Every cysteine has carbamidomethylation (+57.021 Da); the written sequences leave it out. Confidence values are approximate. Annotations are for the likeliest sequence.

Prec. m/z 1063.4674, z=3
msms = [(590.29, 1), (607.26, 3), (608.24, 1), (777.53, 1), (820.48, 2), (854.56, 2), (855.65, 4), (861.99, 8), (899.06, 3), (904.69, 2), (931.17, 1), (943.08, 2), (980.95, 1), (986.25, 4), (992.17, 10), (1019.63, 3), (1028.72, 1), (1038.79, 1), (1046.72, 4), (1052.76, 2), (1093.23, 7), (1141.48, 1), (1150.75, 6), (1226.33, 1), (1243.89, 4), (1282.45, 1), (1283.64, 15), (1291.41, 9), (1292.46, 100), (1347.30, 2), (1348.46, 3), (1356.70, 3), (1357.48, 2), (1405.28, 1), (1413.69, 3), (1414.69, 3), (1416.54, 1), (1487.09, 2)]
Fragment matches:
854.56 y15²⁺
1291.41 y23²⁺
607.26 b5
1347.30 y24-H2O²⁺
608.24 b5 M+1
Peptide: SEFNEPGEDFTEVHQNWNAHSSASEHAK[+4.0251]
How sure: low
Alternative assignments: nothing close

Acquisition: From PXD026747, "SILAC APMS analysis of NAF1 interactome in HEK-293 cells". Organism: Homo sapiens. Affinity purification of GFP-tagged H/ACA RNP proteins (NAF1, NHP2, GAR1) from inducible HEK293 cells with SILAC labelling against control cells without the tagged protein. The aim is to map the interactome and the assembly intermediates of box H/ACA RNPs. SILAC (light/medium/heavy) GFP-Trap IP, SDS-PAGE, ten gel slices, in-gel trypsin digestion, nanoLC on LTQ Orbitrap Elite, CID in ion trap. Experimental condition: strain: Flp-In T-REx 293; material: cells; time: 3 h induction. Peptides were produced with trypsin as the protease. Tandem mass spectra were obtained on LTQ Orbitrap Elite. Fragment masses are of low resolution, good to about 0.5 m/z.